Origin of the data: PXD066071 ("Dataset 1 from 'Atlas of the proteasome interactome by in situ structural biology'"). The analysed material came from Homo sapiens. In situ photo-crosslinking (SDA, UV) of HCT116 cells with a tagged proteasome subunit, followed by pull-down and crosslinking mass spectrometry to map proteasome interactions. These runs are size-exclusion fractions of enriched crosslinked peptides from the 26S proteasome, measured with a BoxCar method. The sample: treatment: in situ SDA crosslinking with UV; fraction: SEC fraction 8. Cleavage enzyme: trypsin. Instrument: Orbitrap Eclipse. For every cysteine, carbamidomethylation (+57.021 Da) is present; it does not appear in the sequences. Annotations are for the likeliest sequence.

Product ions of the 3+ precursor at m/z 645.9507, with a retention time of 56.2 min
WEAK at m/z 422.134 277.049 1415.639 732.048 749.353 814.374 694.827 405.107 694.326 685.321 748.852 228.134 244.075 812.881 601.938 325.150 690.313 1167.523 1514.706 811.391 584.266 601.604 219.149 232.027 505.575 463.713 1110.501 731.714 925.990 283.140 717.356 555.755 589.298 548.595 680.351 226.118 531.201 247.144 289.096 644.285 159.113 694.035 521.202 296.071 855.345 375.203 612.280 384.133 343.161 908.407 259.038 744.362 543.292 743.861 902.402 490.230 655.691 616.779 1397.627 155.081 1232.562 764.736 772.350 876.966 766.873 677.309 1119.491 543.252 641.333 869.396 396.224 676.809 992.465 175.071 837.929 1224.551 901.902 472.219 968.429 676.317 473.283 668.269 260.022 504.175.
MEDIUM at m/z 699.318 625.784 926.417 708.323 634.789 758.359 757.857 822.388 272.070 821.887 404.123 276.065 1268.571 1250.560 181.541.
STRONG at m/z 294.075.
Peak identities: 294.08 [y2+]; 422.13 [y3+]; 521.20 [y4+]; 668.27 [y5+]; 155.08 [b2+]; 283.14 [b3+]; 396.22 [b4+]; 543.29 [b5+]; 680.35 [b6+]; 811.39 [b7+]; 926.42 [b8+]; 463.71 [b8++]; 1110.50 [b10+]; 555.76 [b10++]; 1167.52 [b11+]; 584.27 [b11++]; 1268.57 [b12+]; 634.79 [b12++]; 1415.64 [b13+]; 708.32 [b13++]; 1514.71 [b14+]; 757.86 [b14++]; 821.89 [b15++]; 901.90 [b16++]; 276.07 [y2-H2O+]; 404.12 [y3-H2O+]; 405.11 [y3-NH3+]; 504.18 [y4-NH3+]; 908.41 [b8-H2O+]; 1250.56 [b12-H2O+]; 625.78 [b12-H2O++]; 1397.63 [b13-H2O+]; 699.32 [b13-H2O++]; 748.85 [b14-H2O++]; 812.88 [b15-H2O++]; 219.15 [internal FV-CO]; 226.12 [internal PQ]; 228.13 [internal VQ]; 247.14 [internal FV]; 289.10 [internal QC]; 343.16 [internal PSGT]; 375.20 [internal FVQ]; 384.13 [internal HMD]; 490.23 [internal PSGTF]; 531.20 [internal FHMD]; 589.30 [internal PSGTFV]; 749.35 [b14-H2O++ M+1]; 758.36 [b14++ M+1]; 822.39 [b15++ M+1]; 902.40 [b16++ M+1]
Candidate peptides:
* GPQLFHMDPSGTFVQCD	99%
Mods: only the fixed ones
Calculated monoisotopic mass: 1934.8291 Da
Precursor mass error: +0.6 ppm
Matched intensity: 72%
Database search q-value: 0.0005
Protein: Proteasome subunit alpha type-5 (PSMA5, P28066)
Residues: 150-166
Species: Homo sapiens
Observed mass: 1934.830 Da
Cleavage: one end was not made by the enzyme